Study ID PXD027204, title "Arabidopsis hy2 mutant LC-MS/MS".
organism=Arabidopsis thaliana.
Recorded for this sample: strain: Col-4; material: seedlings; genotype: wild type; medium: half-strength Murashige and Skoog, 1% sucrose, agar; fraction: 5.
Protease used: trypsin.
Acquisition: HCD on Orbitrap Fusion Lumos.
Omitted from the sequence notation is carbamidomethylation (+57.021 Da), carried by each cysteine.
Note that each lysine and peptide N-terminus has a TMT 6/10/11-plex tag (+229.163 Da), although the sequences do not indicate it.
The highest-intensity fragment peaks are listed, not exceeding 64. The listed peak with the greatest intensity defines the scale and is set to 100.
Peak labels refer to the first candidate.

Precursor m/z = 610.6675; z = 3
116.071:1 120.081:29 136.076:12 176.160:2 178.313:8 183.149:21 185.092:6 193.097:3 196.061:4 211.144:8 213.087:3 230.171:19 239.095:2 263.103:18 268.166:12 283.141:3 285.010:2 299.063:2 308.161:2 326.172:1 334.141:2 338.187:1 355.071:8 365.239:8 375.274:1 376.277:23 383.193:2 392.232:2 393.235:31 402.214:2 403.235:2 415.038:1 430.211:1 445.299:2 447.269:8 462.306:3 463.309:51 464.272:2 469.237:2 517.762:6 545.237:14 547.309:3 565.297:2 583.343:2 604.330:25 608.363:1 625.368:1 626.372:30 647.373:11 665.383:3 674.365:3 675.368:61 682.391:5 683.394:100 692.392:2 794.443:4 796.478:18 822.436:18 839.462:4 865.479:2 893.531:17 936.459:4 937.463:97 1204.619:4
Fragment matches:
ion	m/z
y4	683.394
b7	937.463
b5	675.368
y2	463.309
b1	393.235
y3	626.372
F immonium	120.081
b4	604.330
y1	376.277
internal PL-CO	183.149
tag ion	230.171
b6	822.436
y5	796.478
internal FD	263.103
y6	893.531
internal PGGAFD	545.237
internal PLG	268.166
Y immonium	136.076
a5	647.373
internal PL	211.144
y6^2	447.269
a1	365.239
internal DP-CO	185.092
a6	794.443
b10	1204.619
b3	547.309
y4-H2O	665.383
internal PGGA	283.141
internal DP	213.087
internal DPLG	383.193
internal AFD	334.141
y2-H2O	445.299
internal PGGAF	430.211
internal DPL	326.172
y3-H2O	608.363
Ranked matches:
1) YPGGAFDPLGYSK [0.99]
PTMs: only the fixed ones; Chemical formula: C81[13C]8H130N16[15N]2O23; Precursor mass error: +2.3 ppm; Matched intensity: 89%; Bonds covered: 11 of 12; Protein: Chlorophyll a-b binding protein 6, chloroplastic (LHCA1, Q01667); Observed mass: 1828.981 Da